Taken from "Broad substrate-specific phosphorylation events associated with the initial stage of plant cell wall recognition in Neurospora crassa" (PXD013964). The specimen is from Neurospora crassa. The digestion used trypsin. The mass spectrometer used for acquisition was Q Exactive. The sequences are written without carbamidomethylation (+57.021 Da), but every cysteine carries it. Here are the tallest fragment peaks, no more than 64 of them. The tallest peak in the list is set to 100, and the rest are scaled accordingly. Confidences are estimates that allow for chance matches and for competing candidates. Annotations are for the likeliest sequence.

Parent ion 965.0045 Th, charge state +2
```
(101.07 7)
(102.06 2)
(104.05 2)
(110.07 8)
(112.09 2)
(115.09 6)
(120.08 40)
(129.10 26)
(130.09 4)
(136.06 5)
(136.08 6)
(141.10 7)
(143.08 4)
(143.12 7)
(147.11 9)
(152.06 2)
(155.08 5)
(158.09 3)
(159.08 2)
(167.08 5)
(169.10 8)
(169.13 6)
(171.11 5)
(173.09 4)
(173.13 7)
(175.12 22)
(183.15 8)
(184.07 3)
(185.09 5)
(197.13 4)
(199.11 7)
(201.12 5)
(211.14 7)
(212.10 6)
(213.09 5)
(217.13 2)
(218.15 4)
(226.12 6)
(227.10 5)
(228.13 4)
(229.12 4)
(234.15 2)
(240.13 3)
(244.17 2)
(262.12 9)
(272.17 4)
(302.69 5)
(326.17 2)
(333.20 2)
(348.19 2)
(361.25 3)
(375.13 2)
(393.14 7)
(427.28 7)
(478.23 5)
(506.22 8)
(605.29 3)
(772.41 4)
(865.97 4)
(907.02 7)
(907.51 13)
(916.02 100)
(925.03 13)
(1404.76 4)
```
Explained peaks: y1 = 175.12; b4 = 427.28; y1-NH3 = 158.09; y13-H3PO4 = 1404.76; b15-H3PO4++ = 772.41; parent-H3PO4++ = 916.02; imm Q = 101.07; imm E = 102.06; imm R-NH3 = 112.09
Top hit: KAARPAQENIS[+79.9663]LGPQIR
Match confidence: about even
Measured neutral mass: 1927.994 Da